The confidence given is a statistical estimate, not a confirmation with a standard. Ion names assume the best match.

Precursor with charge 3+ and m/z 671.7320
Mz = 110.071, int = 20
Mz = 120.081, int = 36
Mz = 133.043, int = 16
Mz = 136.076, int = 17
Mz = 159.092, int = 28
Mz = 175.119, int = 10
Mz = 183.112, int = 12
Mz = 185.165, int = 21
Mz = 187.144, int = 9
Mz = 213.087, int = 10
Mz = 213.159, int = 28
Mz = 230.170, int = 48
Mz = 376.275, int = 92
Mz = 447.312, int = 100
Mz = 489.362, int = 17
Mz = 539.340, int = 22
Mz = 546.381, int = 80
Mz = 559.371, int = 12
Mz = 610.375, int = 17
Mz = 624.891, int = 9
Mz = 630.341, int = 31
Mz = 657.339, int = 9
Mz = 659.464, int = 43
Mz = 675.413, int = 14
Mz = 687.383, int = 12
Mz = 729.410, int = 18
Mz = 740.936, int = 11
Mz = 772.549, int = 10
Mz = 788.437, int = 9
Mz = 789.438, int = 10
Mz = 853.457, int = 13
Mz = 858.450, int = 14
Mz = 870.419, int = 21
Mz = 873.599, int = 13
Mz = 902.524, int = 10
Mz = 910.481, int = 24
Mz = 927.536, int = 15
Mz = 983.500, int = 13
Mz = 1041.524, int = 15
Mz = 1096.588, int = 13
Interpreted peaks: 447.312: y_2, 376.275: y_1, 546.381: y_3, 230.170: whole tag, 659.464: y_4, 213.159: b_2, 910.481: b_10, 185.165: a_2, 133.043: immonium C(cam), 1041.524: b_11, 873.599: y_6, 853.457: b_9, 772.549: y_5, 657.339: b_7
Match: VLVC[+57.0215]GAGPVGMVTLLVAK[+229.1629], 0.99
Modified residues: carbamidomethylation on C4 and a TMT 6/10/11-plex tag on K18
Elemental formula: C88[13C]4H162N21[15N]O23S2
Intensity explained: 56%
Cleavages seen: 11 of 17
From protein: Sorbitol dehydrogenase (Sord, Q64442)
Residues: 176-193
Protein's organism: Mus musculus
Measured neutral mass: 2012.174 Da
Residues whose order the peaks leave open: V1-L2, V3-G7, P8-V9

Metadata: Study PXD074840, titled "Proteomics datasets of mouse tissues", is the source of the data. Sample species: Mus musculus. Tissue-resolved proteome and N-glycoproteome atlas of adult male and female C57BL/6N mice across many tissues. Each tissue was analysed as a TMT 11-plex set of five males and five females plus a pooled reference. Sample conditions: strain: C57BL/6N; sex: male and female mixed in TMT set. Enzymatic digestion was performed using trypsin. Data were collected with HCD fragmentation on Orbitrap Exploris 240.